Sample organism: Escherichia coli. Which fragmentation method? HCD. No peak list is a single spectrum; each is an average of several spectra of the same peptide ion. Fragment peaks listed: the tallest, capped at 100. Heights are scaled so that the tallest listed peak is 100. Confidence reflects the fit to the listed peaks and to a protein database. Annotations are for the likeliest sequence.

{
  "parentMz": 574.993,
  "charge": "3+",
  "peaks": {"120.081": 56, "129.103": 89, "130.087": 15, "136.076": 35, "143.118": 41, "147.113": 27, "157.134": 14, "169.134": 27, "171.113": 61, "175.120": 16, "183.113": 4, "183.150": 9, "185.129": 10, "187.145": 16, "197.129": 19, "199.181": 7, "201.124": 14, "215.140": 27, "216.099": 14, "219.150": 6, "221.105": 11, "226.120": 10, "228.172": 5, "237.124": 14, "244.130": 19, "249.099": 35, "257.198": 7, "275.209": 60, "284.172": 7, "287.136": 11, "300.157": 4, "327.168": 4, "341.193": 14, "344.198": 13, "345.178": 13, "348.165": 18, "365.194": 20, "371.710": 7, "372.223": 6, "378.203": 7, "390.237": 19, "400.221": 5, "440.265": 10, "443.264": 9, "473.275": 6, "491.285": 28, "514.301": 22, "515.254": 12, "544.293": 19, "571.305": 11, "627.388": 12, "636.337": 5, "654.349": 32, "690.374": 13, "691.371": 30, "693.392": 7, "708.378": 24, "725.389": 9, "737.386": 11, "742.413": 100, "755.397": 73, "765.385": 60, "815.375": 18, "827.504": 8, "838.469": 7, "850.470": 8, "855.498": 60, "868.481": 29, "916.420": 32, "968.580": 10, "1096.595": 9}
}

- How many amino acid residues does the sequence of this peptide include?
  A total of 15 residues.

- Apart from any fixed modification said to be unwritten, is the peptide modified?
  Affirmative: deamidation on N13.

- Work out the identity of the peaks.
  147.113: y1; 275.209: y2; 390.237: y3; 491.285: y4; 654.349: y5; 755.397: y6; 378.203: y6²⁺; 868.481: y7; 1096.595: y9; 228.172: b2; 443.264: b4; 514.301: b5; 627.388: b6; 742.413: b7; 371.710: b7²⁺; 855.498: b8; 968.580: b9; 129.103: y1-H2O; 130.087: y1-NH3; 257.198: y2-H2O; 372.223: y3-H2O; 473.275: y4-H2O; 636.337: y5-H2O; 737.386: y6-H2O; 850.470: y7-H2O; 725.389: b7-NH3; 838.469: b8-NH3; 827.504: a8; 157.134: internal-AL-CO; 185.129: internal-AL; 187.145: internal-LT-CO; 197.129: internal-LT-H2O; 215.140: internal-LT; 216.099: internal-SQ; 244.130: internal-N[+0.9840]K; 287.136: internal-SQA; 300.157: internal-ALD; 327.168: internal-TN[+0.9840]K-H2O; 345.178: internal-TN[+0.9840]K; 400.221: internal-SQAL; 136.076: imm(Y)

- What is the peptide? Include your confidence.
  KVSQALDILTYTN[+0.9840]KK
ID confidence: 99%

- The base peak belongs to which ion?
  m/z 742.413 represents b7, namely the first 7 residues (KVSQALD), charge 1+.

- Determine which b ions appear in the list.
  b2, b4, b5, b6, b7, b8 and b9.

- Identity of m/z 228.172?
  What appears at m/z 228.172 is b2, namely the first 2 residues (KV), charge 1+.